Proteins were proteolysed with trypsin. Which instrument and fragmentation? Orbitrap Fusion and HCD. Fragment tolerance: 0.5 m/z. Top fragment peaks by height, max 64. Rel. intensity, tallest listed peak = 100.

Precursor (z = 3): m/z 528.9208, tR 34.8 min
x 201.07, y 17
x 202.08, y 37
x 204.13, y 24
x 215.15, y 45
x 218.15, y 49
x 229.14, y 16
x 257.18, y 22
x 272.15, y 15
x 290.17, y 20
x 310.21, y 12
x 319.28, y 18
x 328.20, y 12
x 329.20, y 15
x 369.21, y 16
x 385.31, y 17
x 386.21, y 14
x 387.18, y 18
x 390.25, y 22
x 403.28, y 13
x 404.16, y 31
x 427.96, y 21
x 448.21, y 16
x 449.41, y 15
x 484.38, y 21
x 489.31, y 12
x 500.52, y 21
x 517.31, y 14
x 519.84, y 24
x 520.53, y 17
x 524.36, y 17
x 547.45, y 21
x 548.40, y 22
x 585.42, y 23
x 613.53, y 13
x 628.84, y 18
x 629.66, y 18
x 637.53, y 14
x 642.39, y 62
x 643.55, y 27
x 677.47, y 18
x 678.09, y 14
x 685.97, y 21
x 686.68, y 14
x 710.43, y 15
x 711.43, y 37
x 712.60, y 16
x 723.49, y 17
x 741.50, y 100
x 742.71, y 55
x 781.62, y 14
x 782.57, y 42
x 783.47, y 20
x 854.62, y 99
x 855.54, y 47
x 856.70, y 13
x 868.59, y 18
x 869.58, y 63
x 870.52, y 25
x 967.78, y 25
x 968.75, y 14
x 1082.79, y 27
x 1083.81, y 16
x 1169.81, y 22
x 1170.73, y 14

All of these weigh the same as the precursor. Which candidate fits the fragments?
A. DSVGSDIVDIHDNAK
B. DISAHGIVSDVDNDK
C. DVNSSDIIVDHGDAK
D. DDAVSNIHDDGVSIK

Which one? C, DVNSSDIIVDHGDAK.

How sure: confident
Assigned peaks: 741.50: y(7) | 854.62: y(8) | 642.39: y(6) | 218.15: y(2) | 855.54: y(8)+i | 215.15: b(2) | 643.55: y(6)+i | 1082.79: y(10) | 967.78: y(9) | 585.42: y(11)²⁺ | 390.25: y(4) | 1169.81: y(11) | 427.96: y(8)²⁺ | 685.97: y(13)²⁺ | 484.38: y(9)²⁺ | 628.84: y(12)²⁺ | 1083.81: y(10)+i | 329.20: b(3) | 968.75: y(9)+i | 1170.73: y(11)+i